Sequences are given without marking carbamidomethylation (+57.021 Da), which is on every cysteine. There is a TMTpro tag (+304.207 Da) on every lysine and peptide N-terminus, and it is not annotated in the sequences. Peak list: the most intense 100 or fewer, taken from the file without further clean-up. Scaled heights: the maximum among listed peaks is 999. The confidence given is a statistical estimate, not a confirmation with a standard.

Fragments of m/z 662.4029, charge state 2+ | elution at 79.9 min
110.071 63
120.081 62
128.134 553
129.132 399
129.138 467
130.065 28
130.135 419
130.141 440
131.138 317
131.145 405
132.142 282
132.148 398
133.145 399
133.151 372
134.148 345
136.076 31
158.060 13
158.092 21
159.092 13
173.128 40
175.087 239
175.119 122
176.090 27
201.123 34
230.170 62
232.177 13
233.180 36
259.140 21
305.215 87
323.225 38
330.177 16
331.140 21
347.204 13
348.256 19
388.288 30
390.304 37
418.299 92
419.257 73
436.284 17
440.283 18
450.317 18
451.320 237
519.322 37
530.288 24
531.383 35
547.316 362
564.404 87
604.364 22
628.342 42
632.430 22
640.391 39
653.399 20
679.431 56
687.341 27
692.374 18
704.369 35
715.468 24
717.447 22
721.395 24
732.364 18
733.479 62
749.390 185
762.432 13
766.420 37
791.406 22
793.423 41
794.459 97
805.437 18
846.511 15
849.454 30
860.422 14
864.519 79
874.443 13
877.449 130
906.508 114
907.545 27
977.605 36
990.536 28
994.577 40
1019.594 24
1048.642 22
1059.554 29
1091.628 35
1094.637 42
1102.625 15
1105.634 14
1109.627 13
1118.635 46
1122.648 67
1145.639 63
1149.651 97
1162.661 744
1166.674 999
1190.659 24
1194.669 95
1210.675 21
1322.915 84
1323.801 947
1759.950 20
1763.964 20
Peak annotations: y1 +R 175.119, y3 +AT 347.204, y6 +TML 692.374, y7 +T 793.423, y8 +L 906.508, b1 +I 418.299, b2 +L 531.383, b3 +T 632.430, b4 +T 733.479, b5 +M 864.519, b6 +L 977.605, b7 +A 1048.642, y1-NH3 158.092, y2-NH3 259.140, y3-NH3 330.177, b4-H2O 715.468, b5-H2O 846.511, a1 390.304, precursor-H2O++ 653.399, precursor 1323.801, whole tag 305.215, tag reporter 128.134, tag reporter 129.132, tag reporter 129.138, tag reporter 130.135, tag reporter 130.141, tag reporter 131.138, tag reporter 131.145, tag reporter 132.142, tag reporter 132.148, tag reporter 133.145, tag reporter 133.151, tag reporter 134.148
Top candidate: ILTTMLATR
Est. probability: 90%
Theoretical neutral mass: 1322.7916 Da
Precursor error: -0.3 ppm
Bond coverage: 8 of 8
Precursor neutral mass: 1322.791 Da
Peptide ends: one end was not made by the enzyme
Residues whose order the peaks leave open: none

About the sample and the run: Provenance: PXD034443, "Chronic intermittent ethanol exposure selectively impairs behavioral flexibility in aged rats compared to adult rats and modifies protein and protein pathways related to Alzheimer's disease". The analysed material came from Rattus norvegicus. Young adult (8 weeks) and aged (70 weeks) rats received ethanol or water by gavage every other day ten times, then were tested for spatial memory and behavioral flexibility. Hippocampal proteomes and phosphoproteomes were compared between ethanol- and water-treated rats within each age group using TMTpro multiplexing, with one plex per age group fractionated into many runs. The sample: material: hippocampus; time: aged (70 weeks old at start); tmt mix: ethanol gavage and water gavage rats; fraction: 4. The proteins underwent trypsin digestion. Note that the instrument was Q Exactive HF.